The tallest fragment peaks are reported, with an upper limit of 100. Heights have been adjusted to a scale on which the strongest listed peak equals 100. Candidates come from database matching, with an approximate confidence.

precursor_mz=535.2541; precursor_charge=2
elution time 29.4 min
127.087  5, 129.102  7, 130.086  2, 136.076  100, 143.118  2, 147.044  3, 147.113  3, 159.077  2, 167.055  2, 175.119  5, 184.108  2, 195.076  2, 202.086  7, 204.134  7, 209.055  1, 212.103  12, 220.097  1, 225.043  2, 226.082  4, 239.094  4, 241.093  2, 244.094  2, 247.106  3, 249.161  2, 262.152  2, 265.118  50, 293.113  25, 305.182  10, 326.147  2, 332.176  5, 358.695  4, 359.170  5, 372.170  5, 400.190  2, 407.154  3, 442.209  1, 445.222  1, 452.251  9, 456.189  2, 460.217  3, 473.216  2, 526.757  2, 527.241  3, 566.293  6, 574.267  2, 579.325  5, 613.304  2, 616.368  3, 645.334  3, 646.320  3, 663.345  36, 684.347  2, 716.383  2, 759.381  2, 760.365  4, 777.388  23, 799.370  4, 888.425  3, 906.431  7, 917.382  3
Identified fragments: 129.102 is y1-H2O, 130.086 is y1-NH3, 136.076 is imm. Y, 147.113 is y1, 159.077 is internal TG, 184.108 is internal NP-CO, 204.134 is y2, 212.103 is internal NP, 226.082 is internal EN-H2O, 244.094 is internal EN, 265.118 is a2, 293.113 is b2, 305.182 is y3, 326.147 is internal NPN, 332.176 is y6^2, 359.170 is internal PNF, 407.154 is b3, 452.251 is y4, 460.217 is internal PNFT, 473.216 is internal NPNF, 566.293 is y5, 645.334 is y6-H2O, 646.320 is y6-NH3, 663.345 is y6, 759.381 is y7-H2O, 760.365 is y7-NH3, 777.388 is y7, 888.425 is y8-H2O, 906.431 is y8
Match: YENPNFTGK [99%]
Modified residues: none | Calculated mass: 1068.4876 Da | Intensity explained: 80% | Cleavages seen: 8 of 8 | Source protein: Beta-crystallin B2 (CRYBB2, P43320) | Residues: 112-120 | Protein's organism: Homo sapiens | Neutral mass: 1068.494 Da | Cleavage: one end was not made by the enzyme | Stretches of unproven order: none

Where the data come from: The biological source of the sample is Homo sapiens. Conditions of this sample: material: lens fiber cells; extract: urea-insoluble fraction; lens region: inner nucleus. The enzyme used for digestion was trypsin. Spectra were recorded on Q Exactive using HCD fragmentation.